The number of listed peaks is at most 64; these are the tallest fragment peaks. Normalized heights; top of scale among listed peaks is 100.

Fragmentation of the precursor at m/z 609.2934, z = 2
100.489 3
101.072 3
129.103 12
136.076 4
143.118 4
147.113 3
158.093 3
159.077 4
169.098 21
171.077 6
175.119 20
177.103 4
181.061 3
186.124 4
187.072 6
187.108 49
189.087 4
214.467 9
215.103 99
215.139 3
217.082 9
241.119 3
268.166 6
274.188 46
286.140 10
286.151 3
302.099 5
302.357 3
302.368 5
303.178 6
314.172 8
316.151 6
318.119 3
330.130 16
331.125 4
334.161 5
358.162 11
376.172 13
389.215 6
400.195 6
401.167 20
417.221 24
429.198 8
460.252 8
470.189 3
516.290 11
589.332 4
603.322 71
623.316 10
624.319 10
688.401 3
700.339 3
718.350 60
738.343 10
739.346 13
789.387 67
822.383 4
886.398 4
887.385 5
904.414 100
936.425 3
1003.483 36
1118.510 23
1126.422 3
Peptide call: VDVDADSVNQR
Assignment confidence: 0.99
Elemental formula: C48H80N16O21
Share of listed intensity explained: 71%
Cleavages seen: 10 of 10
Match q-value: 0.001
Neutral mass: 1216.572 Da
Order not shown by the fragments: none
Matched peaks: 175.119 = y1 | 303.178 = y2 | 417.221 = y3 | 516.290 = y4 | 603.322 = y5 | 718.350 = y6 | 789.387 = y7 | 904.414 = y8 | 1003.483 = y9 | 1118.510 = y10 | 215.103 = b2 | 314.172 = b3 | 429.198 = b4 | 158.093 = y1-NH3 | 286.151 = y2-NH3 | 400.195 = y3-NH3 | 700.339 = y6-H2O | 886.398 = y8-H2O | 887.385 = y8-NH3 | 187.108 = a2 | 159.077 = internal DA-CO | 187.072 = internal DA | 286.140 = internal VDA | 302.099 = internal DAD | 330.130 = internal DVD | 401.167 = internal DVDA | 101.072 = Q immonium
Another precursor seems to contribute: TDNM[Oxidation]DYADVR [z=2] - 217.082 = b2 | 274.188 = y2 | 331.125 = b3 | 389.215 = y3 | 460.252 = y4 | 623.316 = y5 | 738.343 = y6

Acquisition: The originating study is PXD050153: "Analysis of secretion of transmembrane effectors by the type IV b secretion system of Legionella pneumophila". Sample source (organism): Legionella pneumophila. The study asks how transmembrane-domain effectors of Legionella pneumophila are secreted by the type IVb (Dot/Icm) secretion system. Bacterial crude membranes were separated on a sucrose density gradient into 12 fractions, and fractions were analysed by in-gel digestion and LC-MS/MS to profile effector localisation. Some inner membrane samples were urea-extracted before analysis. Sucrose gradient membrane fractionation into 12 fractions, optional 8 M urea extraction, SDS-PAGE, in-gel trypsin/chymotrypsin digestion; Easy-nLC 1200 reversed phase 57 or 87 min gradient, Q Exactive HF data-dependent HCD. Proteins were cut into peptides with trypsin. Precursor fragmentation: HCD.